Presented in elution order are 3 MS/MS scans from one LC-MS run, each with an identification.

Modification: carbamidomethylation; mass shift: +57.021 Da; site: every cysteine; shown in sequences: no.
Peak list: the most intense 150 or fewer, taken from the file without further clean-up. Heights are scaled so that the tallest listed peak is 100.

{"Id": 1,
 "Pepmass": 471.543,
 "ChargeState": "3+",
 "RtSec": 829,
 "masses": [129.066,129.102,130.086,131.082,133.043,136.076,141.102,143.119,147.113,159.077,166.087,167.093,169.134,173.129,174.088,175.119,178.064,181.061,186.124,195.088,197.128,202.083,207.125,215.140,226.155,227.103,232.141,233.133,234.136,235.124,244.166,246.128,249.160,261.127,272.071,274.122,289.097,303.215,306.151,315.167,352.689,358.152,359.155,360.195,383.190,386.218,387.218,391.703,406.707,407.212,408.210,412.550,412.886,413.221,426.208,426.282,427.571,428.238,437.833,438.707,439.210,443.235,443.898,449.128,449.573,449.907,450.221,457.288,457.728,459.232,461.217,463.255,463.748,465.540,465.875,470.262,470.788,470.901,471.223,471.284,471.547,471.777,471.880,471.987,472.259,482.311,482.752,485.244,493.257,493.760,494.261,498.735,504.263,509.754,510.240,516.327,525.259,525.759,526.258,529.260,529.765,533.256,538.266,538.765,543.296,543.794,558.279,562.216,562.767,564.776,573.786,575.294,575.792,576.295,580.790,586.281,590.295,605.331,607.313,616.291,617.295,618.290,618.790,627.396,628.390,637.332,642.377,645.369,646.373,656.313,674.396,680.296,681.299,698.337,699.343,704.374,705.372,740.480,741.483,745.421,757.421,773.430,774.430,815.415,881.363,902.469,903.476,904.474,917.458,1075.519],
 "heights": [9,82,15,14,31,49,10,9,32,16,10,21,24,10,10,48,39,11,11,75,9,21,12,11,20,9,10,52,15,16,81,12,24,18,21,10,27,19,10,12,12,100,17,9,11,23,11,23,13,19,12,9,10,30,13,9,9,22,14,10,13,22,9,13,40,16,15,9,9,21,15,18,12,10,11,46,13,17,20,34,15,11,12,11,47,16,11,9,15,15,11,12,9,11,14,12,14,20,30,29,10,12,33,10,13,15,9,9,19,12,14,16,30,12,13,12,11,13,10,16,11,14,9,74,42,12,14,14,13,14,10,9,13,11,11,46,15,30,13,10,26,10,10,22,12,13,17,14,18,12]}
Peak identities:
129.10 → y1-H2O
244.17 → y2
704.37 → y6
147.11 → y1
133.04 → a1
289.10 → b2
272.07 → b2-NH3
226.16 → y2-H2O
562.77 → y9 2+
130.09 → y1-NH3
705.37 → y6 13C
426.21 → y7 2+
449.13 → b3
352.69 → y6 2+
465.88 → parent-H2O 3+ 13C
590.30 → y5-NH3
482.75 → y8 2+
465.54 → parent-H2O 3+
562.22 → b4
Suggested sequence: CQCLM[+15.9949]PHPEPK
How sure: 99%
Formula: C58H93N17O18S3
Calculated mass: 1411.6047 Da
Explained intensity: 17%
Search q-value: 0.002

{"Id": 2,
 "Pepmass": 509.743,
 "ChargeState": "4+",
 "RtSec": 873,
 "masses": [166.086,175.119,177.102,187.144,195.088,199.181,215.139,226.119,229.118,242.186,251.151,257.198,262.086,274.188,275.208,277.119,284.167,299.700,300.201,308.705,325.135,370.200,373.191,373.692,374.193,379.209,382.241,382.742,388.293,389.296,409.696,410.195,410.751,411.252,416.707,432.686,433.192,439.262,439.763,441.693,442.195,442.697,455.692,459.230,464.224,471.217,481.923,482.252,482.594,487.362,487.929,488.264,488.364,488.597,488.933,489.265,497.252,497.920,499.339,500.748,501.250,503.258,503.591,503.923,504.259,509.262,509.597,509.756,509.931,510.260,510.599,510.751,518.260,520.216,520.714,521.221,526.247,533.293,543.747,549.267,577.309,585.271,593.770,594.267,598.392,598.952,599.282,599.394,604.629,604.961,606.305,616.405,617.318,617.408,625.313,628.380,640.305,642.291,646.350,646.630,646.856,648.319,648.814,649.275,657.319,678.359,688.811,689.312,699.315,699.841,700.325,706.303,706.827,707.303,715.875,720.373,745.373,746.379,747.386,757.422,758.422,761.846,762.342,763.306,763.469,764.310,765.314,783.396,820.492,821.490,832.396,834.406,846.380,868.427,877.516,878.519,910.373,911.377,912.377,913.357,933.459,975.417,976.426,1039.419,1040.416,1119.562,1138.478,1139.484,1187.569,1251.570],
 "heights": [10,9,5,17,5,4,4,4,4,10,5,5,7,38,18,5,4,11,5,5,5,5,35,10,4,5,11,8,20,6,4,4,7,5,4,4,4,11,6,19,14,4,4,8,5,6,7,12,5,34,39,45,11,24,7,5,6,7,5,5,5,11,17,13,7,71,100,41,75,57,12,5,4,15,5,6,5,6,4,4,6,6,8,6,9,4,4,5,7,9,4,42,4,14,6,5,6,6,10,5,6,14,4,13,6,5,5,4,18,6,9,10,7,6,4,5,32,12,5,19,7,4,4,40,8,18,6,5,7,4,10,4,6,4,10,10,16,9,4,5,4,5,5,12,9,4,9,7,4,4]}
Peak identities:
274.19 → y2
175.12 → y1
593.77 → y11 2+
594.27 → y11 2+ 13C
497.25 → b4
625.31 → b5
471.22 → y13 3+
933.46 → b8-H2O
518.26 → y4
761.85 → y14-NH3 2+
416.71 → b7-H2O 2+
762.34 → y14-NH3 2+ 13C
868.43 → y8
Suggested sequence: VM[+15.9949]IHQPQTGCGGHVEDVR
How sure: 90%
Formula: C83H134N28O28S2
Calculated mass: 2034.9364 Da
Explained intensity: 6%
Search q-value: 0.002

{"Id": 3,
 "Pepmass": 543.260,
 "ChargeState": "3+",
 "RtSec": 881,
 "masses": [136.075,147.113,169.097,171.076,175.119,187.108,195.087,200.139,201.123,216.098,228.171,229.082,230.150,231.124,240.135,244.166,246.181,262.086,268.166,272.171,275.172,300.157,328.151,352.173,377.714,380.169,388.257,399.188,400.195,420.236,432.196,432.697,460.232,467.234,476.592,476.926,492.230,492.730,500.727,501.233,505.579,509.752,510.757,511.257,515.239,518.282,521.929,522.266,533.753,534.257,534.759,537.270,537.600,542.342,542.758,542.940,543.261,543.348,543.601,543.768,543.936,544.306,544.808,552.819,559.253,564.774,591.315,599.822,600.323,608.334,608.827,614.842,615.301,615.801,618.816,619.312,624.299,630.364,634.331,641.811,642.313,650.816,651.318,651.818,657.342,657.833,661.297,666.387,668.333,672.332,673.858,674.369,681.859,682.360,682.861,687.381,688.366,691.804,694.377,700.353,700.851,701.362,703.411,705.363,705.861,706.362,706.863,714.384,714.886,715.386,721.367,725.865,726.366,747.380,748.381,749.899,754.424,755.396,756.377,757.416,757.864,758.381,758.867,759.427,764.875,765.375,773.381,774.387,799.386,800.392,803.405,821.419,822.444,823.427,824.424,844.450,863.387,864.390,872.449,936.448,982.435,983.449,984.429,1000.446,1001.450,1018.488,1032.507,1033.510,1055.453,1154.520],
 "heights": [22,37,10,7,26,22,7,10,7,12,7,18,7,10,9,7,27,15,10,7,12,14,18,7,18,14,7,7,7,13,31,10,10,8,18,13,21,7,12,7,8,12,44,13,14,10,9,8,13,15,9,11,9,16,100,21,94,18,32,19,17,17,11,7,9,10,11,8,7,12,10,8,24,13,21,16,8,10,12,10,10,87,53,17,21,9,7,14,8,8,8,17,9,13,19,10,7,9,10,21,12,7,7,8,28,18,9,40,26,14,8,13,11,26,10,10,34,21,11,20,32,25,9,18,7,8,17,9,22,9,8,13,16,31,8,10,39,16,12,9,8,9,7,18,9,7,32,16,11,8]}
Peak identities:
543.26 → parent 3+
650.82 → y11 2+
651.32 → y11 2+ 13C
863.39 → y7
147.11 → y1
757.86 → y13 2+
432.20 → y7 2+
246.18 → y2
747.38 → b7-H2O
615.30 → y10 2+
799.39 → y7-CH4SO
618.82 → y11-CH4SO 2+
700.35 → y12 2+
328.15 → b3
229.08 → b2
1000.45 → y8
651.82 → y11 2+ 13C2
864.39 → y7 13C
619.31 → y11-CH4SO 2+ 13C
300.16 → a3
725.87 → y13-CH4SO 2+
615.80 → y10 2+ 13C
700.85 → y12 2+ 13C
500.73 → y8 2+
726.37 → y13-CH4SO 2+ 13C
564.77 → y9 2+
642.31 → y11-NH3 2+
641.81 → y11-H2O 2+
432.70 → y7 2+ 13C
748.38 → b7-H2O 13C
521.93 → parent-CH4SO 3+
691.80 → b12 2+
800.39 → y7-CH4SO 13C
936.45 → y8-CH4SO
1001.45 → y8 13C
982.44 → y8-H2O
522.27 → parent-CH4SO 3+ 13C
505.58 → y13 3+
467.23 → y12 3+
400.20 → y7-CH4SO 2+
399.19 → b4
228.17 → y2-H2O
501.23 → y8 2+ 13C
Suggested sequence: [+42.0106]-ADVATKHPM[+15.9949]EDEVK
How sure: 99%
Formula: C68H110N18O26S
Calculated mass: 1626.7559 Da
Explained intensity: 36%
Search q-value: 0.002

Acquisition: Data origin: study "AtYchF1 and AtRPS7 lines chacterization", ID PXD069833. Derived from Arabidopsis thaliana. The sample: material: whole seedlings; time: 11 days old. The peptides come from proteins digested with trypsin. Note that the data were acquired on Orbitrap Fusion Lumos with HCD fragmentation.